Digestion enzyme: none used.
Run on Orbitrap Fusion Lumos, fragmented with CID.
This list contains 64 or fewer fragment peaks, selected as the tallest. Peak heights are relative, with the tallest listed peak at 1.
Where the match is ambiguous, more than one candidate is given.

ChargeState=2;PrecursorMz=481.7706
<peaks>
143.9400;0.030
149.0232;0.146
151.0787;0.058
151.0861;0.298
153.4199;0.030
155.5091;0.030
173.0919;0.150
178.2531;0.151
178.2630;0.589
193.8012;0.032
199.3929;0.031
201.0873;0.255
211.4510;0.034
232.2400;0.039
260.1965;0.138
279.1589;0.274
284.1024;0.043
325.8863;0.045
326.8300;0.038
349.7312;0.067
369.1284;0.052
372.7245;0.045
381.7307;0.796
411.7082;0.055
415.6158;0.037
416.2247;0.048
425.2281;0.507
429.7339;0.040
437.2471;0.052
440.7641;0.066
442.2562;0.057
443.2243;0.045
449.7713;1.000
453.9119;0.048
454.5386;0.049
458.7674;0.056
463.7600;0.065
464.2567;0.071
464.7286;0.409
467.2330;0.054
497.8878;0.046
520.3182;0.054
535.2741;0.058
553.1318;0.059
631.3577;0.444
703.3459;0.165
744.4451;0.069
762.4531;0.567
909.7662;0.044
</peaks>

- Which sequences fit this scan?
  AEGGKIM(+15.99)KI
Confidence in the match: 99%
Other possibilities: none close

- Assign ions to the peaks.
    173.0919 a2
  201.0873 b2
  260.1965 y2
  349.7312 y7-CH4SO++
  381.7307 y7++
  416.2247 b8++
  437.2471 y8-H2O++
  443.2243 b5
  449.7713 precursor-CH4SO++
  520.3182 y4
  703.3459 b7
  762.4531 y7

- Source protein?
  von Willebrand factor (VWF, P04275), residues 2703 to 2711.

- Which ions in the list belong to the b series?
  b2, b5, b7 and b8.